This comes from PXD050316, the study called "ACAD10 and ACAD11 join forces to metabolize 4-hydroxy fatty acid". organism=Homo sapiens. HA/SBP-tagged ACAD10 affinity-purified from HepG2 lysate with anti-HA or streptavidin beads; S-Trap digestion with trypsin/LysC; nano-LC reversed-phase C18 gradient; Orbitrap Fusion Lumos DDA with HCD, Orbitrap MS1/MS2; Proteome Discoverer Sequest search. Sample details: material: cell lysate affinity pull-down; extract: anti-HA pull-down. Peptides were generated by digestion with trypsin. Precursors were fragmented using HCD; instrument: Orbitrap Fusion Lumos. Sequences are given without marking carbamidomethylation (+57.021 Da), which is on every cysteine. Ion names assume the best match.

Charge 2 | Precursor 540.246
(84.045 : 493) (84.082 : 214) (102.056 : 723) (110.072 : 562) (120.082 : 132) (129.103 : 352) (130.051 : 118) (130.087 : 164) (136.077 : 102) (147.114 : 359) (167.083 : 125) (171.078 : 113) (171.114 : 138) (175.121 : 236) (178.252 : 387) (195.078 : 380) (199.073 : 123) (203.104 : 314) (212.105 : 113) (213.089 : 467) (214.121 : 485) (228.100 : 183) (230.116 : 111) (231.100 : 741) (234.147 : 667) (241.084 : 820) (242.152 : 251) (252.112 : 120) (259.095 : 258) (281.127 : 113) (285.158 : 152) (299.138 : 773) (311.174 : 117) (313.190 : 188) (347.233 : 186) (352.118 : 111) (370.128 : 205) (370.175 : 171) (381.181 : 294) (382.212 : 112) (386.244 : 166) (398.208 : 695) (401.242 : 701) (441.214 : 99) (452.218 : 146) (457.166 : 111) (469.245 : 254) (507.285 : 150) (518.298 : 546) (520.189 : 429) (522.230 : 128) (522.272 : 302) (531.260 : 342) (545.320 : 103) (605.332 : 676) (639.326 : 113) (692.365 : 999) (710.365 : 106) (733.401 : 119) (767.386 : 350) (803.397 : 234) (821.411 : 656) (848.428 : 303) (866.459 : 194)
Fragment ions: y1 +K = 147.114, y2 +S = 234.147, y3 +I = 347.233, y5 +GN = 518.298, y6 +S = 605.332, y7 +S = 692.365, y8 +E = 821.411, b2 +EE = 259.095, y1-H2O = 129.103, y1-NH3 = 130.087, y8-H2O = 803.397, b2-H2O = 241.084, b3-H2O = 370.128, b4-H2O = 457.166, a1 = 102.056, a2 = 231.100, internal GNI = 285.158, Imm-E-H2O = 84.045, Imm-K-NH3 = 84.082
Top hit: EEESSGNISK
Reliability: very strong, 99%
Competing matches: -
Modifications: none
Molecular formula: C42H70N12O21
Theoretical neutral mass: 1078.4778 Da
Source protein: E3 ubiquitin-protein ligase RBBP6 (RBBP6, Q7Z6E9)
Protein positions: 1654-1663
Observed mass: 1078.477 Da
Stretches of unproven order: G6-N7